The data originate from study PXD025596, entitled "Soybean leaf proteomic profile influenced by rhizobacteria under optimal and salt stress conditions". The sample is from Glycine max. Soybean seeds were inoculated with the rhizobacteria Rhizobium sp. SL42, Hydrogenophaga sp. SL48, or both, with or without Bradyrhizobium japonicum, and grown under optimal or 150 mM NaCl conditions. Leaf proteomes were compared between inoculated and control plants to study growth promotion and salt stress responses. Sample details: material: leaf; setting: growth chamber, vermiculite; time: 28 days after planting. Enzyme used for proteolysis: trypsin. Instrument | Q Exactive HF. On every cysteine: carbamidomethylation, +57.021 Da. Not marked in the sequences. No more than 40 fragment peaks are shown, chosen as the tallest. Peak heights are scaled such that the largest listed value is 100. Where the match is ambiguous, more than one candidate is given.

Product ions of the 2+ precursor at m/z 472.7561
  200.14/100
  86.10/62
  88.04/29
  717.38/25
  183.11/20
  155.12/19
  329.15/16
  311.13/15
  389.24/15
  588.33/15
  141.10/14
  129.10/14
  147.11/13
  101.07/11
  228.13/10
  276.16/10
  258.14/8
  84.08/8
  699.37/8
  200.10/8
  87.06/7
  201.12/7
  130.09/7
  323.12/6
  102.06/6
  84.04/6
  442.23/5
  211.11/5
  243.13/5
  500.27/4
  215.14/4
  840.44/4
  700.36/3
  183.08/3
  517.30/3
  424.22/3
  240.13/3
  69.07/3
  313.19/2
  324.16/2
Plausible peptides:
* NIEAQLEK - 99%
Mods: none
Elemental formula: C40H69N11O15
Monoisotopic mass: 943.4975 Da
Explained intensity: 78%
Bond coverage: 6 of 7
Annotated peaks:
200.14  a_2
86.10  immonium L/I
717.38  y_6
329.15  internal EAQ
311.13  internal EAQ-H2O
389.24  y_3
588.33  y_5
129.10  y_1-H2O
147.11  y_1
101.07  immonium Q
228.13  b_2
276.16  y_2
258.14  y_2-H2O
84.08  immonium K-NH3
699.37  y_6-H2O
200.10  internal AQ
87.06  a_1
130.09  y_1-NH3
102.06  immonium E
84.04  immonium E-H2O
442.23  internal IEAQ
211.11  b_2-NH3
243.13  internal IE
500.27  y_4-NH3
215.14  internal IE-CO
700.36  y_6-NH3
517.30  y_4
313.19  internal AQL